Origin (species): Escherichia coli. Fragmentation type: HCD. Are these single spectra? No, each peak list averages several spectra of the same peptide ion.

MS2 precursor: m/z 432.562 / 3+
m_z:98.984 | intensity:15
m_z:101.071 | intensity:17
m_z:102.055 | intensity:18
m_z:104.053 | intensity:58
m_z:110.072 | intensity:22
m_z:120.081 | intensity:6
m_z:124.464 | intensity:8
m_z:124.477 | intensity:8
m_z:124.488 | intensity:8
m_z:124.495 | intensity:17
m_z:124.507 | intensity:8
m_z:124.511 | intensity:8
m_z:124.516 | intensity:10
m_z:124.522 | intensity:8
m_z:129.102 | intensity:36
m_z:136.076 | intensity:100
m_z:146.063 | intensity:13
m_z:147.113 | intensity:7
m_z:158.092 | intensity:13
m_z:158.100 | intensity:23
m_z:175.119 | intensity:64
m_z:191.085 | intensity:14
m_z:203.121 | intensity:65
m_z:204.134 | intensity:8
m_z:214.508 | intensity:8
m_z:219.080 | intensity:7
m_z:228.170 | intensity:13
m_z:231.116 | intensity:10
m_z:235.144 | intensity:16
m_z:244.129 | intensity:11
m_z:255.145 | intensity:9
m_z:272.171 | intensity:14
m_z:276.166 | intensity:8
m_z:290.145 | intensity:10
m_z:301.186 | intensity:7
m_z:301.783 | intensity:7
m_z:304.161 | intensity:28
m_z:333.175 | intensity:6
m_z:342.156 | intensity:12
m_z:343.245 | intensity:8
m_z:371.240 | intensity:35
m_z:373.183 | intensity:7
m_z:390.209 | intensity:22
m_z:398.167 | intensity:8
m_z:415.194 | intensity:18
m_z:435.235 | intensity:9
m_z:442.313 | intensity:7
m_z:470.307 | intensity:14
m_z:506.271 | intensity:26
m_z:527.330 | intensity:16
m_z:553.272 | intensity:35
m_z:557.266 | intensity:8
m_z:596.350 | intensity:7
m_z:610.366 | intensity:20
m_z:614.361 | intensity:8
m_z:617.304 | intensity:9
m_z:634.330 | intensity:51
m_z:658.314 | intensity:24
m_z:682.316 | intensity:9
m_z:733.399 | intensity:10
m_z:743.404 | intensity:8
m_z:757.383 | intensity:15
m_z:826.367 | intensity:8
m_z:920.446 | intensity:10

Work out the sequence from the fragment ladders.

Precursor m/z 432.562 at 3+ works out to 1294.664 Da neutral mass.

The y ladder begins at 19.018 (water plus a proton) and is read from the C-terminus:
y1 175.119: +156.101 = R
y2 276.166: +101.047 = T
y3 390.209: +114.043 = N
y4 553.272: +163.063 = Y
y5 682.316: +129.044 = E
y7 826.367: +144.051 = a gap, perhaps G + S
Final y -> MH+: 469.30 = a stretch that the mass alone does not identify

b series | from N-terminus | start H+ (1.007):
b? 371.240: +370.233 = a stretch that the mass alone does not identify
b? 470.307: +99.067 = V
b? 527.330: +57.023 = G
b? 614.361: +87.031 = S
b? 743.404: +129.043 = E

Combined: <gap 370.233>VGSEYNTR. These steps give only the mass of each gap.

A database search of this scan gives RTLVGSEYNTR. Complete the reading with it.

370.233: RTL, 370.233 by calculation
Total: 1294.663 Da calculated, 1294.664 Da from the precursor.

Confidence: 99%
Peak identities:
102.06: Imm-E
136.08: Imm-Y
158.09: y1-NH3
175.12: y1
244.13: int VGS
276.17: y2
343.25: a3
371.24: b3
373.18: y3-NH3
390.21: y3
442.31: a4
470.31: b4
527.33: b5
553.27: y4
596.35: b6-H2O
614.36: b6
682.32: y5
743.40: b7
826.37: y7